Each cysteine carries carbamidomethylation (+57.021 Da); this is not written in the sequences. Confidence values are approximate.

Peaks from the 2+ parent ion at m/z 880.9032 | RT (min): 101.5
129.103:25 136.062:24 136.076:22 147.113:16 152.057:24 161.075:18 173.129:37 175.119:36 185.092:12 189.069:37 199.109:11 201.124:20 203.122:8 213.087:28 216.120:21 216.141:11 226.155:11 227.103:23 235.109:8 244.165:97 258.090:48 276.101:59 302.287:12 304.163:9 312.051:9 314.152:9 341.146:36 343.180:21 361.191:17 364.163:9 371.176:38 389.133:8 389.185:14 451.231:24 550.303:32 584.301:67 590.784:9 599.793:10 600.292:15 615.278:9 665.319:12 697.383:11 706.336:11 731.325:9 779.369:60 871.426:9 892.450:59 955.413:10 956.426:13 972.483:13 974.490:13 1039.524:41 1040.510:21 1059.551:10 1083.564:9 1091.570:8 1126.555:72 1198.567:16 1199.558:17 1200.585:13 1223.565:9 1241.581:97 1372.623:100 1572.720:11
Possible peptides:
* GMSIMN(+0.98)SFINDVFER, almost certain, 99%
Bond coverage: 13 of 14 | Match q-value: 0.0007 | Source protein: Histone H2B (Esi_0037_0094, D7FWI8) | Protein positions: 50-64 | Neutral mass: 1759.792 Da | Order not shown by the fragments: G1-M2
Identified fragments:
a2 161.075
SI-CO internal 173.129
y1 175.119
b2 189.069
SI internal 201.124
SF internal 235.109
b3-H2O 258.090
b3 276.101
y2 304.163
a4 361.191
b4-H2O 371.176
b4 389.185
y3 451.231
y4 550.303
y5 665.319
y6 779.369
y7 892.450
y8 1039.524
y9 1126.555
y10-H2O 1223.565
y10 1241.581
y11 1372.623
y13 1572.720

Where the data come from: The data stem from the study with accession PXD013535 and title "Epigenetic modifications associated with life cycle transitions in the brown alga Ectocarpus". Sample species: Ectocarpus siliculosus. Sample conditions: strain: Ec32; material: histones from isolated nuclei; extract: acid-extracted histones, SDS-PAGE gel band, protease digest. Peptides were produced with trypsin as the protease. The measurements used Q Exactive HF-X as the mass spectrometer and HCD for fragmentation.